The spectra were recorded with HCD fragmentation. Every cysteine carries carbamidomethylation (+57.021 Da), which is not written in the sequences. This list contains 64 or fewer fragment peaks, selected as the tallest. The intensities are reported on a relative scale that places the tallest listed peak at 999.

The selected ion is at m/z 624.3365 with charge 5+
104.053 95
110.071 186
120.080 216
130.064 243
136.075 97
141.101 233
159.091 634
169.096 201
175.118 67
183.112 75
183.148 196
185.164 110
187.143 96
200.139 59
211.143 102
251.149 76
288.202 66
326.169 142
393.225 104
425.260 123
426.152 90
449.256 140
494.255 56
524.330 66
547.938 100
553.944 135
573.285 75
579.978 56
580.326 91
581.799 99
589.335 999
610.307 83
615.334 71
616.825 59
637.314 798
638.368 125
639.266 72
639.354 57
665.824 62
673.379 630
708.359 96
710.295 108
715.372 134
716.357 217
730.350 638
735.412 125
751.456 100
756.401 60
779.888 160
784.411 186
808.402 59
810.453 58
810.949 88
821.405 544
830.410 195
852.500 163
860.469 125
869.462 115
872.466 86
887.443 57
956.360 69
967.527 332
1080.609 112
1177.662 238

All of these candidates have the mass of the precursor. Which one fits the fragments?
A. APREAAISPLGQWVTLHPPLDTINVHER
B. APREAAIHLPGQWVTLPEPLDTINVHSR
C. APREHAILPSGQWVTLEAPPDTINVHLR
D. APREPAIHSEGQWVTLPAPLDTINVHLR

Choice D, APREPAIHSEGQWVTLPAPLDTINVHLR. Looking at matched b and y ions, we get 3 for A, 2 for B, 9 for C and 23 for D.

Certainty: firm, 99%
Peak annotations:
- 110.071: Imm-H
- 141.101: a_2
- 159.091: Imm-W
- 169.096: b_2
- 175.118: y_1
- 183.148: LP-CO internal
- 211.143: LP internal
- 251.149: IH internal
- 288.202: y_2
- 326.169: PLD internal
- 393.225: y_10+++
- 425.260: y_3
- 449.256: y_12+++
- 494.255: PAPLD internal
- 524.330: y_4
- 553.944: b_15+++
- 573.285: b_11++
- 580.326: y_10-H2O++
- 589.335: y_10++
- 637.314: b_12++
- 638.368: y_5
- 673.379: y_12++
- 730.350: b_13++
- 735.412: b_7
- 751.456: y_6
- 779.888: b_14++
- 821.405: b_15-H2O++
- 830.410: b_15++
- 852.500: y_7
- 872.466: b_8
- 967.527: y_8
- 1080.609: y_9
- 1177.662: y_10